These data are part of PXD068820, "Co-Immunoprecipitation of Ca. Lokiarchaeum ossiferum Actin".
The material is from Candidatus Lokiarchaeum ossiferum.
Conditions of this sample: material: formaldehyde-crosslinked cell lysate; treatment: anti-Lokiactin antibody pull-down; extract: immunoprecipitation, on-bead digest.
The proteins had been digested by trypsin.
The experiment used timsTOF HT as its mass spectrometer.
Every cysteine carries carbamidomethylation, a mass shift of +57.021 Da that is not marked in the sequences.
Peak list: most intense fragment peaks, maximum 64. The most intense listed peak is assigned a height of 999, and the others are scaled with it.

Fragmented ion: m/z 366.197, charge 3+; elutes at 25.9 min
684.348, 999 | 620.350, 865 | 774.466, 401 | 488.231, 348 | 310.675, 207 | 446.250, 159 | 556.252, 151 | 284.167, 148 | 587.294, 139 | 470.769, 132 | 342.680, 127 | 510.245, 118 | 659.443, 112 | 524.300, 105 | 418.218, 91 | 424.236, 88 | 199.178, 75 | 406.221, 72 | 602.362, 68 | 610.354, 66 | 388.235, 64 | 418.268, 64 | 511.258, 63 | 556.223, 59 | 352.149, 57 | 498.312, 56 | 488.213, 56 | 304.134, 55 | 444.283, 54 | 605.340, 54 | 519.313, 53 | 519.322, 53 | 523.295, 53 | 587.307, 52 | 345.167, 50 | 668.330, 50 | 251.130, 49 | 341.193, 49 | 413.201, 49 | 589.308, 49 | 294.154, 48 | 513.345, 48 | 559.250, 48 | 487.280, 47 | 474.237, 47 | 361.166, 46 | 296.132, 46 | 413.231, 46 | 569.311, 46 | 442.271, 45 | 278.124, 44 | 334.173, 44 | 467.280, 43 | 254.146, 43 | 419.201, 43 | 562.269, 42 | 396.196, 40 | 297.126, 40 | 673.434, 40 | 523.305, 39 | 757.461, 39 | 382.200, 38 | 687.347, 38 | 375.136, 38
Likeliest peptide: GEIIPVM[Oxidation]GHK
Chance of being right: 50%
Next best: GELIPVM[Oxidation]GHK (50%)
The sequence fits with Ile and with Leu.
Measured neutral mass: 1095.569 Da
Ion assignments (first sequence):
684.348, 999 (y6) | 620.350, 865 (y6-CH4SO) | 774.466, 401 (unknown) | 488.231, 348 (y4) | 310.675, 207 (unknown) | 446.250, 159 (unknown) | 556.252, 151 (unknown) | 284.167, 148 (y2) | 587.294, 139 (y5) | 470.769, 132 (unknown) | 342.680, 127 (y6++) | 510.245, 118 (unknown) | 659.443, 112 (unknown) | 524.300, 105 (unknown) | 418.218, 91 (unknown) | 424.236, 88 (unknown) | 199.178, 75 (unknown) | 406.221, 72 (unknown) | 602.362, 68 (unknown) | 610.354, 66 (unknown) | 388.235, 64 (unknown) | 418.268, 64 (unknown) | 511.258, 63 (unknown) | 556.223, 59 (unknown) | 352.149, 57 (unknown) | 498.312, 56 (unknown) | 488.213, 56 (unknown) | 304.134, 55 (int VM[Oxidation]G) | 444.283, 54 (unknown) | 605.340, 54 (unknown) | 519.313, 53 (unknown) | 519.322, 53 (unknown) | 523.295, 53 (y5-CH4SO) | 587.307, 52 (unknown) | 345.167, 50 (unknown) | 668.330, 50 (unknown) | 251.130, 49 (unknown) | 341.193, 49 (y3) | 413.201, 49 (unknown) | 589.308, 49 (unknown) | 294.154, 48 (y5++) | 513.345, 48 (unknown) | 559.250, 48 (unknown) | 487.280, 47 (unknown) | 474.237, 47 (unknown) | 361.166, 46 (unknown) | 296.132, 46 (unknown) | 413.231, 46 (unknown) | 569.311, 46 (unknown) | 442.271, 45 (unknown) | 278.124, 44 (unknown) | 334.173, 44 (unknown) | 467.280, 43 (unknown) | 254.146, 43 (unknown) | 419.201, 43 (unknown) | 562.269, 42 (unknown) | 396.196, 40 (unknown) | 297.126, 40 (unknown) | 673.434, 40 (unknown) | 523.305, 39 (unknown) | 757.461, 39 (unknown) | 382.200, 38 (unknown) | 687.347, 38 (unknown) | 375.136, 38 (unknown)